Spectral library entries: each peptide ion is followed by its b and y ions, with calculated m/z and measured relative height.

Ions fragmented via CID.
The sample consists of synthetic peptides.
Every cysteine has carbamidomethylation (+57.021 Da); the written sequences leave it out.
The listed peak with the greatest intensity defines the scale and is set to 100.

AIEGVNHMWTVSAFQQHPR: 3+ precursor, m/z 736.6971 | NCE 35
269.148 2 y4^2
272.172 23 y2
314.171 4 b3
333.178 2 y5^2
361.185 3 b7^2
371.193 4 b4
409.231 16 y3
442.230 13 y7^2
470.261 4 b5
485.746 22 y8^2
519.745 7 b9^2
535.281 9 y9^2
537.289 22 y4
570.269 14 b10^2
584.304 6 b6
585.804 6 y10^2
663.319 17 b12^2
665.348 41 y5
698.838 19 b13^2
721.363 17 b7
744.364 5 y12^2
772.372 2 b14^2
812.416 45 y6
836.401 5 b15^2
852.403 10 b8
869.915 24 y14^2
883.453 21 y7
900.430 21 b16^2
919.449 14 y15^2
947.960 39 y16^2
968.960 46 b17^2
970.485 36 y8
1012.481 100 y17^2
1017.486 5 b18^2
1038.483 10 b9
1069.023 2 y18^2
1069.554 7 y9
1139.530 6 b10
1170.601 2 y10
1238.599 5 b11
1325.631 6 b12
1356.681 1 y11
1396.668 4 b13
1487.721 2 y12
1543.736 2 b14
1671.795 1 b15
1799.853 2 b16

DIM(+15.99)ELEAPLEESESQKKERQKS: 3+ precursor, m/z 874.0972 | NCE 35
324.177 1 y5^2
362.203 1 y3
376.154 4 b3
388.225 1 y6^2
452.272 1 y7^2
505.196 8 b4
516.301 1 y8^2
518.305 1 y4
559.817 1 y9^2
618.280 7 b5
624.339 1 y10^2
647.347 1 y5
667.855 2 y11^2
732.376 2 y12^2
747.323 6 b6
775.442 1 y6
796.897 2 y13^2
818.360 8 b7
853.439 6 y14^2
901.966 46 y15^2
903.537 3 y7
915.413 1 b8
923.425 1 b16^2
937.484 64 y16^2
987.472 1 b17^2
1002.006 100 y17^2
1028.497 1 b9
1031.596 1 y8
1051.994 1 b18^2
1058.548 42 y18^2
1118.628 1 y9
1123.069 44 y19^2
1130.044 1 b19^2
1157.539 1 b10
1194.073 1 b20^2
1196.587 14 y20^2
1247.670 1 y10
1258.121 1 b21^2
1286.582 1 b11
1334.702 1 y11
1373.614 1 b12
1463.745 1 y12
1502.657 1 b13
1592.787 1 y13
1717.747 1 b15
1845.842 1 b16

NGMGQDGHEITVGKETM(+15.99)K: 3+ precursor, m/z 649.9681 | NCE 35
198.102 1 y3^2
294.148 1 y2
303.112 12 b3
355.181 2 y6^2
360.134 2 b4
395.196 2 y3
399.153 1 b8^2
404.715 3 y7^2
455.239 3 y8^2
463.675 1 b9^2
488.192 3 b5
511.781 4 y9^2
520.217 2 b10^2
524.238 4 y4
570.741 3 b11^2
576.302 4 y10^2
603.219 9 b6
620.275 9 b12^2
652.333 1 y5
660.241 1 b7
673.343 11 y12^2
709.355 5 y6
712.833 1 b14^2
730.856 11 y13^2
777.354 6 b15^2
794.885 4 y14^2
797.299 2 b8
808.423 5 y7
823.396 100 y15^2
827.878 2 b16^2
888.916 7 y16^2
901.396 7 b17^2
909.471 5 y8
917.427 6 y17^2
926.342 2 b9
1022.555 2 y9
1039.426 1 b10
1140.474 1 b11
1151.598 1 y10
1239.542 1 b12
1296.564 1 b13
1345.678 1 y12

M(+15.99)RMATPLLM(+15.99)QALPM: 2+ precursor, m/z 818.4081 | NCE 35
247.111 22 y2
304.144 1 b2
360.195 6 y3
409.207 4 b7^2
431.232 2 y4
435.184 6 b3
506.221 36 b4
539.266 8 b9^2
559.291 5 y5
603.296 5 b10^2
607.269 63 b5
638.814 37 b11^2
695.356 94 b12^2
704.322 5 b6
706.326 19 y6
743.883 63 b13^2
930.490 29 b8
932.494 3 y8
1029.547 47 y9
1077.525 5 b9
1130.595 4 y10
1201.632 2 y11
1205.584 2 b10
1276.621 10 b11
1332.672 1 y12
1389.705 100 b12
1486.758 2 b13

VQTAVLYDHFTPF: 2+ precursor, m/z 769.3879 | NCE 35
228.134 1 b2
263.139 37 y2
329.182 1 b3
364.187 1 y3
382.174 1 y6^2
400.219 1 b4
499.287 2 b5
511.255 1 y4
514.264 1 b9^2
520.248 1 y8^2
587.798 1 b10^2
605.301 1 y10^2
612.372 4 b6
638.322 4 b11^2
648.314 1 y5
655.824 2 y11^2
686.848 6 b12^2
719.854 1 y12^2
763.341 1 y6
775.435 1 b7
890.462 1 b8
926.404 10 y7
1027.521 1 b9
1039.488 10 y8
1138.557 4 y9
1174.589 2 b10
1209.594 2 y10
1275.637 100 b11
1310.642 6 y11
1372.690 1 b12
1438.700 1 y12

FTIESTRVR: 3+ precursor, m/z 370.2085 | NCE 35
137.597 1 y2^2
175.119 1 y1
249.123 13 b2
266.172 1 y4^2
274.187 1 y2
309.688 4 y5^2
362.207 1 b3
374.209 1 y6^2
418.219 1 b7^2
430.288 1 y3
430.751 100 y7^2
481.275 34 y8^2
491.250 1 b4
531.336 1 y4
578.282 1 b5
618.368 1 y5
679.330 1 b6
747.411 1 y6
835.431 1 b7

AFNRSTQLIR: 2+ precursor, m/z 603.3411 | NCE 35
175.119 19 y1
219.113 6 b2
288.203 10 y2
333.156 4 b3
359.216 3 y6^2
401.287 16 y3
403.201 5 b7^2
437.267 18 y7^2
459.743 17 b8^2
489.257 22 b4
494.288 16 y8^2
516.285 6 b9^2
529.346 16 y4
567.823 11 y9^2
576.289 27 b5
630.393 27 y5
677.337 8 b6
717.425 86 y6
805.395 35 b7
873.526 2 y7
918.479 69 b8
987.569 4 y8
1031.563 100 b9

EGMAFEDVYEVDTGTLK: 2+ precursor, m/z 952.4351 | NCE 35
318.112 2 b3
361.245 3 y3
389.149 3 b4
418.266 6 y4
513.261 1 y9^2
519.314 20 y5
536.217 4 b5
620.309 1 y11^2
634.341 51 y6
665.260 8 b6
684.830 1 y12^2
733.409 29 y7
758.364 2 y13^2
780.287 6 b7
793.883 2 y14^2
859.403 3 y15^2
862.452 59 y8
879.355 24 b8
887.914 2 y16^2
1025.515 100 y9
1042.419 12 b9
1124.583 19 y10
1171.461 9 b10
1239.610 44 y11
1270.530 14 b11
1368.653 42 y12
1385.557 9 b12
1486.604 2 b13
1515.721 23 y13
1543.626 1 b14
1586.758 8 y14
1644.673 2 b15
1717.799 1 y15
1757.757 2 b16

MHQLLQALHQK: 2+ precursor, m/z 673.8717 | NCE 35
269.107 74 b2
275.171 12 y2
312.170 5 b5^2
376.200 11 b6^2
397.165 46 b3
412.230 38 y3
419.251 4 y7^2
468.260 13 b8^2
475.793 3 y8^2
510.249 33 b4
525.314 32 y4
536.790 16 b9^2
539.822 27 y9^2
596.352 49 y5
600.819 53 b10^2
608.352 78 y10^2
623.333 38 b5
724.410 46 y6
751.392 24 b6
822.429 31 b7
837.494 64 y7
935.513 52 b8
950.578 80 y8
1072.572 53 b9
1078.637 100 y9
1200.631 17 b10
1215.696 1 y10

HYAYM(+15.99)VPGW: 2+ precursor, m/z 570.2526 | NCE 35
205.097 12 y1
262.119 3 y2
268.119 1 b4^2
301.130 1 b2
359.171 89 y3
372.167 3 b3
391.171 1 b6^2
439.697 2 b7^2
458.240 4 y4
468.208 8 b8^2
535.230 9 b4
605.275 4 y5
682.265 5 b5
768.339 2 y6
781.334 100 b6
839.376 1 y7
878.387 1 b7
935.408 19 b8

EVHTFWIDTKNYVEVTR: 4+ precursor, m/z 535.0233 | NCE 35
175.119 3 y1
188.121 1 y3^2
229.118 6 b2
234.116 2 b4^2
252.642 3 y4^2
276.167 8 y2
302.177 3 y5^2
307.650 2 b5^2
336.854 1 y8^3
366.177 2 b3
370.536 2 y9^3
375.235 17 y3
400.690 9 b6^2
408.879 4 y10^3
440.730 5 y7^2
446.574 11 y11^3
457.232 25 b7^2
467.225 3 b4
504.278 100 y4
508.600 15 y12^3
512.249 21 b12^3
514.745 10 b8^2
545.272 4 b13^3
555.301 10 y9^2
557.623 4 y13^3
565.269 2 b9^2
588.286 7 b14^3
603.346 3 y5
612.815 88 y10^2
621.309 5 b15^3
629.317 6 b10^2
636.992 19 y15^3
669.357 15 y11^2
686.338 14 b11^2
762.396 5 y12^2
766.409 2 y6
767.870 67 b12^2
800.373 16 b6
817.404 10 b13^2
880.452 1 y7
881.925 5 b14^2
886.454 3 y14^2
913.457 15 b7
931.460 1 b15^2
954.984 1 y15^2
1028.484 1 b8
1371.669 1 b11